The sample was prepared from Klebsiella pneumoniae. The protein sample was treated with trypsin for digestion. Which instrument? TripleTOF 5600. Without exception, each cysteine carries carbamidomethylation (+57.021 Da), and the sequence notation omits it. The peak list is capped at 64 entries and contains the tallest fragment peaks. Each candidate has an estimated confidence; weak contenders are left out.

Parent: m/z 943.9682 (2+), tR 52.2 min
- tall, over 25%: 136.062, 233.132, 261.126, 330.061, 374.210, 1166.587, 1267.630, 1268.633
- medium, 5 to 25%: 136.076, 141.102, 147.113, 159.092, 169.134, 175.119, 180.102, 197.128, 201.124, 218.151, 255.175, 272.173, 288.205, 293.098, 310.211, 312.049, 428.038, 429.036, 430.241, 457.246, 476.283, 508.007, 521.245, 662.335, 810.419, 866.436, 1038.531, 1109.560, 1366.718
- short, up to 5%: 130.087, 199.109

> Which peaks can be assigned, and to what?
| m/z | ion |
|---|---|
| 175.119 | y1 |
| 476.283 | y4 |
| 866.436 | y8 |
| 1038.531 | y10 |
| 1109.560 | y11 |
| 1166.587 | y12 |
| 1267.630 | y13 |
| 261.126 | b2 |
| 374.210 | b3 |
| 521.245 | b4 |
| 197.128 | b2-CH4SO |
| 310.211 | b3-CH4SO |
| 457.246 | b4-CH4SO |
| 233.132 | a2 |
| 1268.633 | y13 iso1 |

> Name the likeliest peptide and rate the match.
M(ox)IIM(ox)VTGATAGFGESITR
ID confidence: 99%

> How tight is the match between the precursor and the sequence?
m/z (calc) = 943.9712; error = -3.1 ppm.

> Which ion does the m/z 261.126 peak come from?
The ion observed at m/z 261.126 is b2. It represents the first 2 residues (MI), charge 1+.

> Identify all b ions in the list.
b2, b3 and b4.